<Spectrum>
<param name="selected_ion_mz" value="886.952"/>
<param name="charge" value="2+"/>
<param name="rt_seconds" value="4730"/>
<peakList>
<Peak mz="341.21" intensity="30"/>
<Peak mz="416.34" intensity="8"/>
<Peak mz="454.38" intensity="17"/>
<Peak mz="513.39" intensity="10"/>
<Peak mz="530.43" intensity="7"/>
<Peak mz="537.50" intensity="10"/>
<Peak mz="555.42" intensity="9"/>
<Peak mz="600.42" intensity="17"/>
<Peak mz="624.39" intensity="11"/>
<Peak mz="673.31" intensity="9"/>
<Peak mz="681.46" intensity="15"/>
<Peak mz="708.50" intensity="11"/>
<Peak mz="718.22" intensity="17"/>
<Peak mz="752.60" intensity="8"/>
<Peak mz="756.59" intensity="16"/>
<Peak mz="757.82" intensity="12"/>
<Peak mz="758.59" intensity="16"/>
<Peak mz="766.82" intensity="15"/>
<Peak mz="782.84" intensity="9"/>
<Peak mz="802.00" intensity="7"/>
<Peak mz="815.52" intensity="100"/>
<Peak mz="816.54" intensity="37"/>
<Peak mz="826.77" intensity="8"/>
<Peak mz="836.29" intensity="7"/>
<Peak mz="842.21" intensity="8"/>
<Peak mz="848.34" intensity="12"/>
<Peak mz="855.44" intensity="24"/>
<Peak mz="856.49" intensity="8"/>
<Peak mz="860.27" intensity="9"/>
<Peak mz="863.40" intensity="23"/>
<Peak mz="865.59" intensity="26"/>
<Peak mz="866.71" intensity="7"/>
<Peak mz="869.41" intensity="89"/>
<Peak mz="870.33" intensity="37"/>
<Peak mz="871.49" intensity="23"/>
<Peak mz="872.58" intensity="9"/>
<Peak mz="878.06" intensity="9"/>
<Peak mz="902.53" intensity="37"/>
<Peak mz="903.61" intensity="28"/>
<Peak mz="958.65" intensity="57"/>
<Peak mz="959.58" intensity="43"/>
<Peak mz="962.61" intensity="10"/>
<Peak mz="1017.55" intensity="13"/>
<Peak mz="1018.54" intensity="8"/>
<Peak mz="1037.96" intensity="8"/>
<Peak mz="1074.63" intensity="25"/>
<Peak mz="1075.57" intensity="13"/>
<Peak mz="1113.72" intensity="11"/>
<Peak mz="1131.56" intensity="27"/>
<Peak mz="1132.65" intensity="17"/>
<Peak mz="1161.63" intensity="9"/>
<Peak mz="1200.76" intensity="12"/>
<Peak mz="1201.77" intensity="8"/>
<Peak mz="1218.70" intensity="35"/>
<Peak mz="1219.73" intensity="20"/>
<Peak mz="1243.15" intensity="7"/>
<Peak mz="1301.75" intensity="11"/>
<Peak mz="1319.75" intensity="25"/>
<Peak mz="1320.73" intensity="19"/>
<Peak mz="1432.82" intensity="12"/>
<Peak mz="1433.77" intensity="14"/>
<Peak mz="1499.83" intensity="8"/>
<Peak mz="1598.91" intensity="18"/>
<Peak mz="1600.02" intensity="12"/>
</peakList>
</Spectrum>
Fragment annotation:
m/z 416.34: y4
m/z 530.43: y5
m/z 718.22: y7
m/z 815.52: y8
m/z 902.53: y9
m/z 1017.55: y10
m/z 1074.63: y11
m/z 1131.56: y12
m/z 1218.70: y13
m/z 1319.75: y14
m/z 1432.82: y15
m/z 802.00: y17 2+
m/z 341.21: b3
m/z 454.38: b4
m/z 555.42: b5
m/z 756.59: b8
m/z 958.65: b10
m/z 1499.83: b16
m/z 1598.91: b17
m/z 513.39: y5-NH3
m/z 1301.75: y14-H2O
m/z 537.50: b5-H2O
m/z 624.39: b6-H2O
m/z 681.46: b7-H2O
m/z 878.06: precursor-H2O 2+
m/z 816.54: y8 iso1
m/z 959.58: b10 iso1
m/z 1018.54: y10 iso1
m/z 1075.57: y11 iso1
m/z 1132.65: y12 iso1
m/z 1219.73: y13 iso1
m/z 1320.73: y14 iso1
m/z 1433.77: y15 iso1
m/z 1600.02: b17 iso1
Candidates:
  (+57.02)-IAVLTSGGDSPGMNAAVR, 90%
PTMs: carbamidomethylation on the N-terminus; Elemental formula: C73H125N23O26S; Intensity explained: 60%; Bond coverage: 14 of 17; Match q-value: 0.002; Organism: Staphylococcus aureus

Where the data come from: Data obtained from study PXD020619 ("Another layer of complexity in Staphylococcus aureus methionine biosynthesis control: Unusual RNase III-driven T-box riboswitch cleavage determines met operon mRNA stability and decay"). The sample was prepared from Staphylococcus aureus subsp. aureus str. Newman. The digest was prepared with trypsin. Fragmentation by CID. Fragment m/z values are accurate only to about 0.5.